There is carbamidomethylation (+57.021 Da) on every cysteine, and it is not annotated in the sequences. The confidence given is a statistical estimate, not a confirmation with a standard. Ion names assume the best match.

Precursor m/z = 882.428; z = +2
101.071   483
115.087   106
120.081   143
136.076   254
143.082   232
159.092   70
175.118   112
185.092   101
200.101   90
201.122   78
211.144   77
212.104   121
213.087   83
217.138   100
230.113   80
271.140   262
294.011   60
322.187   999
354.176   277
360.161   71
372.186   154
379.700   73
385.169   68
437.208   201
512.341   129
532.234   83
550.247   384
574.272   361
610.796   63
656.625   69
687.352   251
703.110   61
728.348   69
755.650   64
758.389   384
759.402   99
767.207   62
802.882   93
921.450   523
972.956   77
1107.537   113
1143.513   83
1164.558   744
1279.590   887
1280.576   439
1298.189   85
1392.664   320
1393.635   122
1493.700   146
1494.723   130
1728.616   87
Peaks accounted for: Imm-Q = 101.071, a2 = 115.087, Imm-F = 120.081, Imm-Y = 136.076, b2 = 143.082, Imm-W = 159.092, y1 = 175.118, internal AQ = 200.101, internal QT-H2O = 212.104, internal QT = 230.113, b3 = 271.140, y2 = 322.187, b4-H2O = 354.176, b4 = 372.186, y3 = 437.208, y4 = 574.272, y5 = 687.352, y6 = 758.389, y13-NH3^2 = 802.882, y7 = 921.450, y8 = 1107.537, y9 = 1164.558, y10 = 1279.590, y11 = 1392.664, y12 = 1493.700
Assignment: AAQTLDGWYALHDFR
Estimated confidence: 99%
Modified residues: none
Molecular formula: C81H114N22O23
Monoisotopic mass: 1762.8427 Da
Share of listed intensity explained: 72%
Cleavages seen: 13 of 14
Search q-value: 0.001
Peptide ends: one end was not made by the enzyme

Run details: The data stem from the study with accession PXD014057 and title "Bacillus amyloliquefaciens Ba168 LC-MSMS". The sample analysed here came from Bacillus amyloliquefaciens. Experimental condition: strain: Ba168 (CGMCC 6462); material: culture supernatant proteins; medium: inorganic nitrogen medium (glucose, ammonium sulfate); time: 72 h; extract: ammonium sulfate precipitate, tryptic digest. Digestion protease: trypsin. The instrument was Q Exactive.